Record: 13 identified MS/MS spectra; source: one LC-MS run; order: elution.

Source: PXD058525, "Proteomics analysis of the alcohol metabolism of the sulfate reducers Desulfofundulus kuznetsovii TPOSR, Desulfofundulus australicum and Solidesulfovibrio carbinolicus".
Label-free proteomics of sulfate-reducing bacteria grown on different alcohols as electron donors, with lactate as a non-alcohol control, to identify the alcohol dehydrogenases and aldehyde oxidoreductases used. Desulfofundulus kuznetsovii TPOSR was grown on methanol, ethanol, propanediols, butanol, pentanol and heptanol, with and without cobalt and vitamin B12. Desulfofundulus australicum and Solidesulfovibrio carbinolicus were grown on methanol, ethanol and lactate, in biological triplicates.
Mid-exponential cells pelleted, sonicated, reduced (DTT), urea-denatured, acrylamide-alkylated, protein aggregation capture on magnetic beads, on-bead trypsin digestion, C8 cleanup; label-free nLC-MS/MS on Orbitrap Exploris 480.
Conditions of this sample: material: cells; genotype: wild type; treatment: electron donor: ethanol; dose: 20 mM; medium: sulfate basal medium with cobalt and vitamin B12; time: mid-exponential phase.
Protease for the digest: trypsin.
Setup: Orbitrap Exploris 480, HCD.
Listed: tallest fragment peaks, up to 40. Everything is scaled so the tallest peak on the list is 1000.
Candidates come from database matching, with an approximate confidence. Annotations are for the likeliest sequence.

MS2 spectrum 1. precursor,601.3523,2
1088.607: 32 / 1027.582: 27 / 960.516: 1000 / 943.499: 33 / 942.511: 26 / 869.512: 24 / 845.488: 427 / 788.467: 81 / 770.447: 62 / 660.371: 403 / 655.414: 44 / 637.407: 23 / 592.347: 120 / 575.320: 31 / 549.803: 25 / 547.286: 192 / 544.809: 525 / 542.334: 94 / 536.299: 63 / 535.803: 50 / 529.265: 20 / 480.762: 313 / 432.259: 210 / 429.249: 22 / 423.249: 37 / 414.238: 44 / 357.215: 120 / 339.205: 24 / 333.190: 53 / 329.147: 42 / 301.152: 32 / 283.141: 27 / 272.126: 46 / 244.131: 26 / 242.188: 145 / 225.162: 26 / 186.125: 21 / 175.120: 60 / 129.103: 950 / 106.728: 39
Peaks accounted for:
- 175.120: y1
- 333.190: y3
- 432.259: y4
- 547.286: y5
- 660.371: y6
- 788.467: y7
- 845.488: y8
- 423.249: y8^2
- 960.516: y9
- 480.762: y9^2
- 1088.607: y10
- 544.809: y10^2
- 242.188: b2
- 357.215: b3
- 414.238: b4
- 542.334: b5
- 655.414: b6
- 770.447: b7
- 869.512: b8
- 1027.582: b10
- 942.511: y9-H2O
- 535.803: y10-H2O^2
- 536.299: y10-NH3^2
- 225.162: b2-NH3
- 339.205: b3-H2O
- 637.407: b6-H2O
- 592.347: prec-H2O^2
- 186.125: internal GK
- 244.131: internal KD
- 301.152: internal KDG
- 429.249: internal KDGK
Hits:
1. LKDGKLDVSAR - 99%
Monoisotopic mass: 1200.6826 Da; Order not shown by the fragments: S9-A10

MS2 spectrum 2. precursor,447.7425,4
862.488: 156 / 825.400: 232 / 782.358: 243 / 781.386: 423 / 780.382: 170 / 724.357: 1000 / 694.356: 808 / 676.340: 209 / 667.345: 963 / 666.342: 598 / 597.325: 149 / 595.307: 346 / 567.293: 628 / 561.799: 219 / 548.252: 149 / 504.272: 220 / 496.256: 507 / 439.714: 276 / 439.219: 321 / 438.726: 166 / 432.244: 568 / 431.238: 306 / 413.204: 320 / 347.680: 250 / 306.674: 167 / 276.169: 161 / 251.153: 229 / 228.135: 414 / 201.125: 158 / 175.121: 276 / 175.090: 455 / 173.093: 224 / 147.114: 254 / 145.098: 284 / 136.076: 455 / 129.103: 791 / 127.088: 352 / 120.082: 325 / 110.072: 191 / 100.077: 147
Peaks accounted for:
- 175.121: y1
- 276.169: y2
- 567.293: y5
- 862.488: y8
- 251.153: b2
- 496.256: b5
- 561.799: b12^2
- 228.135: internal VAG
- 110.072: H immonium
- 136.076: Y immonium
Hits:
1. LHASSGTSGKPVVAGYTR - 90%
Monoisotopic mass: 1786.9326 Da; Order not shown by the fragments: L1-H2, A3-S5, G6-K10, P11-V12, A14-Y16

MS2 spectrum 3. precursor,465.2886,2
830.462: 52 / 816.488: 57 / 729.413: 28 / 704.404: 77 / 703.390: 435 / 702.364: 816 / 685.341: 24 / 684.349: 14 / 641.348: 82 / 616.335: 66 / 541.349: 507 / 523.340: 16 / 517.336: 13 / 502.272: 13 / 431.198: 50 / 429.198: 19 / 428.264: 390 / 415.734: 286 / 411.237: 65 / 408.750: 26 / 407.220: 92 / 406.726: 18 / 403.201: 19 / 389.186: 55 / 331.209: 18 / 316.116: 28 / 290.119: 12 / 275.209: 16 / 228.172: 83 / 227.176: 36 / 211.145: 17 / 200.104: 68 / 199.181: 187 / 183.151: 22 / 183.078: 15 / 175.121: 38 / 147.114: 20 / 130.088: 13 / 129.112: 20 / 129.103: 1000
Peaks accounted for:
- 147.114: y1
- 275.209: y2
- 517.336: y4
- 703.390: y6
- 816.488: y7
- 408.750: y7^2
- 227.176: b2
- 129.103: y1-H2O
- 130.088: y1-NH3
- 199.181: a2
Hits:
1. LIGEELKK - 95%
Monoisotopic mass: 928.5593 Da; Order not shown by the fragments: G3-E4, E5-L6

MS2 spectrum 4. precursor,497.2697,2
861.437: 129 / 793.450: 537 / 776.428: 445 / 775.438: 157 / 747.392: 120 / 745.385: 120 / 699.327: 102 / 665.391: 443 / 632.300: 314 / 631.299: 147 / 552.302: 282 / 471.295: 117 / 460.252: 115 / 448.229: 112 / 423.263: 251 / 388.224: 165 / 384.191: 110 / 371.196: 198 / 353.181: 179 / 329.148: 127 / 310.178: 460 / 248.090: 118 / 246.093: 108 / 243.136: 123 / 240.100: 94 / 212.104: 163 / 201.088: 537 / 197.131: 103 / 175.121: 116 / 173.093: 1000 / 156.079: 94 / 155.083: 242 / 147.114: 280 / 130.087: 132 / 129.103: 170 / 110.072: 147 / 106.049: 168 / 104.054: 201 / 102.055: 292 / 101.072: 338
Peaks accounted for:
- 147.114: y1
- 310.178: y2
- 423.263: y3
- 552.302: y4
- 665.391: y5
- 793.450: y6
- 201.088: b2
- 329.148: b3
- 129.103: y1-H2O
- 130.087: y1-NH3
- 775.438: y6-H2O
- 776.428: y6-NH3
- 388.224: y6-H2O^2
- 173.093: a2
- 243.136: internal LE
- 353.181: internal EQL-H2O
- 371.196: internal EQL
- 101.072: Q immonium
- 102.055: E immonium
Hits:
1. AEQLEIYK - 99%
Monoisotopic mass: 992.5179 Da; Order not shown by the fragments: A1-E2

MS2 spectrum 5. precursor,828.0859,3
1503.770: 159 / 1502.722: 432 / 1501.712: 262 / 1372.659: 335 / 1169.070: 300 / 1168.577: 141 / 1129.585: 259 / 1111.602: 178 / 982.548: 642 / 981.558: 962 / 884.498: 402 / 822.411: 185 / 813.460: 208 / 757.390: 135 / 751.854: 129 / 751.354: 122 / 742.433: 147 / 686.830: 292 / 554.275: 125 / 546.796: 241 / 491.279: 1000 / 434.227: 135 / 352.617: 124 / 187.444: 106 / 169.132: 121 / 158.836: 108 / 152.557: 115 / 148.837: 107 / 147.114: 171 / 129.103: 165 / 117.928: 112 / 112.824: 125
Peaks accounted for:
- 147.114: y1
- 742.433: y7
- 813.460: y8
- 884.498: y9
- 981.558: y10
- 491.279: y10^2
- 1129.585: b10
- 1372.659: b13
- 686.830: b13^2
- 1501.712: b14
- 751.354: b14^2
- 1168.577: b23^2
- 129.103: y1-H2O
- 546.796: y11-H2O^2
- 822.411: prec-NH3^3
- 751.854: b14^2 13C
- 1169.070: b23^2 13C
- 1502.722: b14 13C
Hits:
1. GPYNLRIEADAGDEPAAERPAAAK - 90%
Monoisotopic mass: 2481.2248 Da; Order not shown by the fragments: G1-D10, A11-D13, E18-A23

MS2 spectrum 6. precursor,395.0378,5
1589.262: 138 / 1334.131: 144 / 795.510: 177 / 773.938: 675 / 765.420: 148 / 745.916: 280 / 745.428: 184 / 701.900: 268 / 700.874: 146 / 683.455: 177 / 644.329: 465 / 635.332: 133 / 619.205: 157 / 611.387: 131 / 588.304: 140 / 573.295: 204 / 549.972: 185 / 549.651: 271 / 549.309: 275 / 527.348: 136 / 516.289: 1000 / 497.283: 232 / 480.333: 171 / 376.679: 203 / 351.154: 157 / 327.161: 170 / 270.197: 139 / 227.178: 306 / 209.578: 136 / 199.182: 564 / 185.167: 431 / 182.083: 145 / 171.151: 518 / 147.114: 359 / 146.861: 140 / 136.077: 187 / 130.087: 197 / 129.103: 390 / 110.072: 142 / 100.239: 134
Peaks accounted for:
- 147.114: y1
- 611.387: y5
- 795.510: y7
- 701.900: y13^2
- 745.428: y14^2
- 497.283: y14^3
- 773.938: y15^2
- 516.289: y15^3
- 549.309: y16^3
- 227.178: b2
- 129.103: y1-H2O
- 130.087: y1-NH3
- 765.420: y15-NH3^2
- 199.182: a2
- 110.072: H immonium
Hits:
1. ILVVGSGGREHALAHTLLK - 90%
Monoisotopic mass: 1970.1425 Da; Order not shown by the fragments: G7-A12, L13-A14, H15-L18

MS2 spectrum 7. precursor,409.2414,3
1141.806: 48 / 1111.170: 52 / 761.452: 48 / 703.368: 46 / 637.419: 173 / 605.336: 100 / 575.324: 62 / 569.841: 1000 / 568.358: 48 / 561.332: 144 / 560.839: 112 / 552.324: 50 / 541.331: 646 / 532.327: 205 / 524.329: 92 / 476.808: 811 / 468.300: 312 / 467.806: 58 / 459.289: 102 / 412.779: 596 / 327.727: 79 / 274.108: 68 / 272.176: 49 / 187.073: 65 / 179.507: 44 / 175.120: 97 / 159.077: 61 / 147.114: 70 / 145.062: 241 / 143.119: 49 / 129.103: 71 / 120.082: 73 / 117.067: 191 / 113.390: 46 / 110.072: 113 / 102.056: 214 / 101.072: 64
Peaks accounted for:
- 175.120: y1
- 272.176: y2
- 327.727: y5^2
- 412.779: y7^2
- 476.808: y8^2
- 541.331: y9^2
- 569.841: y10^2
- 145.062: b2
- 274.108: b3
- 524.329: y4-NH3
- 637.419: y5-NH3
- 468.300: y8-NH3^2
- 532.327: y9-H2O^2
- 560.839: y10-H2O^2
- 561.332: y10-NH3^2
- 117.067: a2
- 159.077: internal GE-CO
- 187.073: internal GE
- 101.072: Q immonium
- 102.056: E immonium
Hits:
1. SGEQGILRLPR - 99%
Monoisotopic mass: 1224.6939 Da; Order not shown by the fragments: G5-I6, L7-L9

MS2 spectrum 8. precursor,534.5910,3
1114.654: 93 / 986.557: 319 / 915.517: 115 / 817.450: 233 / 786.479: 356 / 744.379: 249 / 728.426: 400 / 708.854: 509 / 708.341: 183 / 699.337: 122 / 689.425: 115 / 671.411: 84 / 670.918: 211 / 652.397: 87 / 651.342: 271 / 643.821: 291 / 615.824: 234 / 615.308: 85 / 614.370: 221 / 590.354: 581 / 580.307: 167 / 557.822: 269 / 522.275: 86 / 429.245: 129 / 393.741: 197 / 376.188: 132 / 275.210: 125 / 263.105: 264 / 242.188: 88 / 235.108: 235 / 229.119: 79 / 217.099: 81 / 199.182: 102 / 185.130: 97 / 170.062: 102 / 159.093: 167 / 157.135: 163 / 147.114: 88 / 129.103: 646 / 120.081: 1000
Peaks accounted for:
- 429.245: y8^2
- 522.275: y10^2
- 615.308: y12^2
- 643.821: y13^2
- 708.341: y14^2
- 699.337: y14-H2O^2
- 159.093: W immonium
Hits:
1. WEGDAADVAAMGRPR - 90%
Monoisotopic mass: 1600.7416 Da; Order not shown by the fragments: D4-A5, A6-D7, V8-R15
Likely co-fragmented peptide: FDILKAEPVSEVKK [z=3] - y1 147.114, b2 263.105, y2 275.210, b3 376.188, y5 590.354, y6 689.425, y7 786.479, b7 817.450, y8 915.517, y9 986.557, y10 1114.654

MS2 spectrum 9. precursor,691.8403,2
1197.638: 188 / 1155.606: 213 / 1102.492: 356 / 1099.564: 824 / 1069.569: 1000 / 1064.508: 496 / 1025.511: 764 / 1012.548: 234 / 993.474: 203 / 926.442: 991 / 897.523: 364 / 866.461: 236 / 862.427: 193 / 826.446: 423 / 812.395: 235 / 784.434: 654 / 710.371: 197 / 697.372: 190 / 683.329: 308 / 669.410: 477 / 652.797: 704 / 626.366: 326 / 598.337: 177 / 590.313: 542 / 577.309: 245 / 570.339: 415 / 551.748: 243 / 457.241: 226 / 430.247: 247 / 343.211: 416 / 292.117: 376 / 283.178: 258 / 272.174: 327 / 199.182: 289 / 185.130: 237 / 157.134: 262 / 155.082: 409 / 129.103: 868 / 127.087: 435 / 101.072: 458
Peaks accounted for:
- 697.372: y5
- 812.395: y6
- 926.442: y7
- 1025.511: y8
- 577.309: y9^2
- 457.241: b4
- 683.329: prec-NH3^2
Hits:
1. DNKVNDEVFFR - 99%
Monoisotopic mass: 1381.6626 Da; Order not shown by the fragments: D1-N2, E7-R11
Likely co-fragmented peptide: LAQGDLDVNIAPR [z=2] - b2 185.130, y2 272.174, y3 343.211, y5 570.339, y6 669.410, y7 784.434, y8 897.523, y9 1012.548, y10 1069.569

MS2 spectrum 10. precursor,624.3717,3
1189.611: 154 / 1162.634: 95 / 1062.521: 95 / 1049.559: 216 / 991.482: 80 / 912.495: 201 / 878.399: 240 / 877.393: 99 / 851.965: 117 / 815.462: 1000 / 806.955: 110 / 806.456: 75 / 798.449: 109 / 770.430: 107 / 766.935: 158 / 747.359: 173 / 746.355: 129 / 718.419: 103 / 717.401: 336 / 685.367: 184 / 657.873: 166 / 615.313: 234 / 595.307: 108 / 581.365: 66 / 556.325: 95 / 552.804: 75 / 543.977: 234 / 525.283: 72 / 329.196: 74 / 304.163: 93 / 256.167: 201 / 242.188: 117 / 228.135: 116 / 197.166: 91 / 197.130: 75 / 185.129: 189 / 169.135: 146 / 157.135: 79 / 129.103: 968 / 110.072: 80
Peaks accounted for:
- 329.196: y3
- 556.325: y5
- 685.367: y6
- 798.449: y7
- 912.495: y8
- 1049.559: y9
- 525.283: y9^2
- 1162.634: y10
- 717.401: y13^2
- 766.935: y14^2
- 815.462: y15^2
- 543.977: y15^3
- 242.188: b2
- 806.456: y15-H2O^2
- 806.955: y15-NH3^2
- 169.135: internal PV-CO
- 197.130: internal PV
- 228.135: internal NI
- 110.072: H immonium
Hits:
1. KIPVGTLLHNIELNPGR - 99%
Monoisotopic mass: 1870.0789 Da; Order not shown by the fragments: K1-I2, G5-L7, L13-N14, P15-R17
Likely co-fragmented peptide: LAALMMPVDER [z=2] - b2 185.129, b3 256.167, y2 304.163, y5 615.313, y6 746.355, y7 877.393

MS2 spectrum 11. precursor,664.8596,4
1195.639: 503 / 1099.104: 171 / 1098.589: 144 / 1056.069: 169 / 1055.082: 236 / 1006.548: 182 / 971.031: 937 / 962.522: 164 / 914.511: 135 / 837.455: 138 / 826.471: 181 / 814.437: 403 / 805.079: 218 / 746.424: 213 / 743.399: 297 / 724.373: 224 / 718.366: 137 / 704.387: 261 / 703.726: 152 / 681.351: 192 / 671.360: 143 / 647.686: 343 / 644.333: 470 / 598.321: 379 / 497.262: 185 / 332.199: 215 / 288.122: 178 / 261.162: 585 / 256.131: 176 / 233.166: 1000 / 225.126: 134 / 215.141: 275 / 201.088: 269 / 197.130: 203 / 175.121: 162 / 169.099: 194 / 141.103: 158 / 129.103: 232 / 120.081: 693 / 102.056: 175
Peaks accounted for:
- 175.121: y1
- 497.262: y4
- 644.333: y5
- 743.399: y6
- 814.437: y7
- 1098.589: y10
- 1195.639: y11
- 598.321: y11^2
- 837.455: y15^2
- 971.031: y18^2
- 647.686: y18^3
- 1006.548: y19^2
- 671.360: y19^3
- 1055.082: y20^2
- 703.726: y20^3
- 261.162: b2
- 332.199: b3
- 962.522: y18-NH3^2
- 233.166: a2
- 141.103: internal PA-CO
- 169.099: internal PA
- 201.088: internal AE
- 256.131: internal SPA
- 288.122: internal AES
- 102.056: E immonium
- 120.081: F immonium
Hits:
1. LFAESPAPGILDHLPQGVAVFNAHR - 99%
Monoisotopic mass: 2655.3922 Da; Order not shown by the fragments: L1-F2, E4-S5, P8-I10, L11-L14, Q16-V18, N22-H24

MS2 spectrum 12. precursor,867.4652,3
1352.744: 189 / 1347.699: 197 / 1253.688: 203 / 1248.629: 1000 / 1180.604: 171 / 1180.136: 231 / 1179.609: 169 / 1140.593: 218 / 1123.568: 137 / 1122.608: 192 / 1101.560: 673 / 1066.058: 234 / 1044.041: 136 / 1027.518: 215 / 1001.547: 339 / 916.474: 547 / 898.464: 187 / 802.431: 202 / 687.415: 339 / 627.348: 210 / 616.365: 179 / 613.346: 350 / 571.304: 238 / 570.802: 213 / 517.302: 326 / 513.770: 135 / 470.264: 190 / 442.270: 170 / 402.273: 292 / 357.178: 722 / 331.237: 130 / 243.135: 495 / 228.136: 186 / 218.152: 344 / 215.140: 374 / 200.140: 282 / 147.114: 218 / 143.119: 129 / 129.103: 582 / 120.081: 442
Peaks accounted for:
- 147.114: y1
- 218.152: y2
- 331.237: y3
- 402.273: y4
- 517.302: y5
- 616.365: y6
- 687.415: y7
- 802.431: y8
- 916.474: y9
- 1101.560: y11
- 1248.629: y12
- 1347.699: y13
- 1001.547: y19^2
- 1066.058: y20^2
- 1122.608: y21^2
- 1179.609: y22^2
- 243.135: b2
- 357.178: b3
- 470.264: b4
- 898.464: b8
- 513.770: b9^2
- 1140.593: b10
- 570.802: b10^2
- 1253.688: b11
- 627.348: b11^2
- 1352.744: b12
- 129.103: y1-H2O
- 200.140: y2-H2O
- 1027.518: y10-NH3
- 1123.568: b10-NH3
- 215.140: a2
- 442.270: a4
- 228.136: internal NL
- 120.081: F immonium
- 571.304: b10^2 13C
Hits:
1. LENLEGELKNLVFGQNDAVDAIAK - 99%
Monoisotopic mass: 2599.3493 Da; Order not shown by the fragments: L1-E2, G6-L8, G14-Q15

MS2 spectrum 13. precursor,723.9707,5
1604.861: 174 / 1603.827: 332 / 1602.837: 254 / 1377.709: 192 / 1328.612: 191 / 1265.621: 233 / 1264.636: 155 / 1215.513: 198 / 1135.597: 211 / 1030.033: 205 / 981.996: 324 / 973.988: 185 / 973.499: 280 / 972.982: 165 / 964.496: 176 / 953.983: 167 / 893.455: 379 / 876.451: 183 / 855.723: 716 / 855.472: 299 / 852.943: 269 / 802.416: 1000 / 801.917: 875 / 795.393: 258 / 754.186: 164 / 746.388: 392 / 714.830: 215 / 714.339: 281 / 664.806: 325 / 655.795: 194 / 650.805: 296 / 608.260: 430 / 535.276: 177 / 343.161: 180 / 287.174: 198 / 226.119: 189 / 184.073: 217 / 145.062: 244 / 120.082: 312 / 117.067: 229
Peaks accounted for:
- 746.388: y6
- 893.455: y7
- 1135.597: y9
- 1264.636: y10
- 1377.709: y11
- 1602.837: y13
- 801.917: y13^2
- 981.996: y17^2
- 145.062: b2
- 1215.513: b13
- 608.260: b13^2
- 1328.612: b14
- 664.806: b14^2
- 714.339: b15^2
- 972.982: y17-H2O^2
- 973.499: y17-NH3^2
- 1030.033: y18-NH3^2
- 184.073: b3-H2O
- 655.795: b14-H2O^2
- 117.067: a2
- 226.119: internal PQ
- 120.082: F immonium
- 802.416: y13^2 13C
- 1603.827: y13 13C
Hits:
1. GSGLTNMHGSTGDIVLLGTTTPQLEEIFFDVTHK - 90%
Monoisotopic mass: 3614.7927 Da; Order not shown by the fragments: G1-S2, G3-D13, G18-T21, P22-Q23, E26-I27, F29-K34